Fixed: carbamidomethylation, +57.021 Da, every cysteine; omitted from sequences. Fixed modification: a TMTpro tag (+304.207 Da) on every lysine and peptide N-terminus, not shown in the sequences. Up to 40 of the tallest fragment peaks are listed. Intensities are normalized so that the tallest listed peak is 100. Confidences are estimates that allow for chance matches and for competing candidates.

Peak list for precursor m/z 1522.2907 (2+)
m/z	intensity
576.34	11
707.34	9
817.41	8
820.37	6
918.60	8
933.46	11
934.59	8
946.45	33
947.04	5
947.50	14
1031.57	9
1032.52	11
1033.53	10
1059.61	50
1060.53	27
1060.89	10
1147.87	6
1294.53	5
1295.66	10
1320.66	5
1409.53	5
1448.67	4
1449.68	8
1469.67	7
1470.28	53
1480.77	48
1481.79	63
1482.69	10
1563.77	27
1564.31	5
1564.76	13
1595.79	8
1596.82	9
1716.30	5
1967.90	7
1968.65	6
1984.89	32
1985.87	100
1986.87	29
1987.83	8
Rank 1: VGDLQELPYEDGEFDVLLSFNALR 0.90
Precursor mass error: +5.2 ppm
Share of listed intensity explained: 47%
Backbone bonds with an ion: 12 of 23
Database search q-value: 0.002
Organism: Streptomyces formicae
Observed mass: 3042.567 Da
Order taken from the database: G2-D3, L4-Q5, P8-E10, G12-E13, F14-D15, S19-R24
Peak assignments: 576.34 [b3] | 707.34 [y6] | 817.41 [b5] | 820.37 [y7] | 918.60 [a6] | 933.46 [y8] | 946.45 [b6] | 1031.57 [a7] | 1032.52 [y9] | 1059.61 [b7] | 1060.53 [b7 isotope] | 1294.53 [y11] | 1320.66 [y23++] | 1448.67 [b10] | 1480.77 [y13] | 1563.77 [b11] | 1595.79 [y14] | 1596.82 [y14 isotope] | 1967.90 [y17-NH3] | 1984.89 [y17]

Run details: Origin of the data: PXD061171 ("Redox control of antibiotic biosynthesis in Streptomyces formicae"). Taxon: Streptomyces formicae. Conditions of this sample: material: whole-cell biomass; medium: SFM agar; time: 5 days growth. The peptides result from digestion with trypsin. Spectra from Orbitrap Eclipse, fragmentation method CID. Low-resolution MS/MS; allow 0.5 m/z on fragment masses.